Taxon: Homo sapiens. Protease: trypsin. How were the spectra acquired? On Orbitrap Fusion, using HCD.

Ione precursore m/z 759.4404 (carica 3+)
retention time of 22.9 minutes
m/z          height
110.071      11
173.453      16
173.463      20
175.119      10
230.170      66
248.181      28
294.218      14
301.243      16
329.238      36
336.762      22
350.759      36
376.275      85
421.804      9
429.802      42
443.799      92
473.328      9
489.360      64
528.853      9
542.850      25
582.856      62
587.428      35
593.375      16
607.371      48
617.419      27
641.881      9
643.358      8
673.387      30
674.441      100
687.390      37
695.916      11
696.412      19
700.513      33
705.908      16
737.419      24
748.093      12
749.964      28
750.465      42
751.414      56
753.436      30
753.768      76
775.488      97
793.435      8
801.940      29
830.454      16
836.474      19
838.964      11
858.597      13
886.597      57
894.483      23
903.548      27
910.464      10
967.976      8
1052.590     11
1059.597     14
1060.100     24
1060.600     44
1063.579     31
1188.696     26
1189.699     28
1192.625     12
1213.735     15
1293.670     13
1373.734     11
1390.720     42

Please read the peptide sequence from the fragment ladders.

The precursor, m/z 759.4404 with charge state 3+, has neutral mass 2275.299 Da.

y series, read from the C-terminus, starting from water plus a proton (19.018):
y1 376.275: +357.257 = K(+229.16)
y2 489.360: +113.085 = L/I
y3 617.419: +128.059 = Q
y4 674.441: +57.022 = G
y5 775.488: +101.047 = T
y6 903.548: +128.060 = Q
y7 1063.579: +160.031 = C(+57.02)
y8 1192.625: +129.046 = E
y9 1293.670: +101.045 = T
y10 1390.720: +97.050 = P
Remaining mass between the last y ion and MH+: 885.59 = an unresolved gap

Beginning at a proton (1.007), read the b ions from the N-terminus:
b1 587.428: +586.421 = K(+229.16) with the terminal +229.16
b2 700.513: +113.085 = L/I
b3 886.597: +186.084 = W
b 1213.735: +327.138 = an unresolved gap

Assigned peptide (tmt)-K(tmt)IWPTEC(cam)QTGQLK(tmt), theoretical mass 2275.297 Da. The masses do not tell L from I, so that choice is not read from the ladders.

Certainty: 99%
Fragment ions: 230.170 = whole tag, 294.218 = b1^2, 350.759 = b2^2, 376.275 = y1, 443.799 = b3^2, 489.360 = y2, 542.850 = b5^2, 587.428 = b1, 607.371 = b6^2, 617.419 = y3, 674.441 = y4, 687.390 = b7^2, 700.513 = b2, 751.414 = b8^2, 753.436 = precursor-18^3, 753.768 = precursor-17^3, 775.488 = y5, 801.940 = b9^2, 830.454 = b10^2, 858.597 = a3, 886.597 = b3, 894.483 = b11^2, 903.548 = y6, 1063.579 = y7, 1192.625 = y8, 1213.735 = b6, 1293.670 = y9, 1390.720 = y10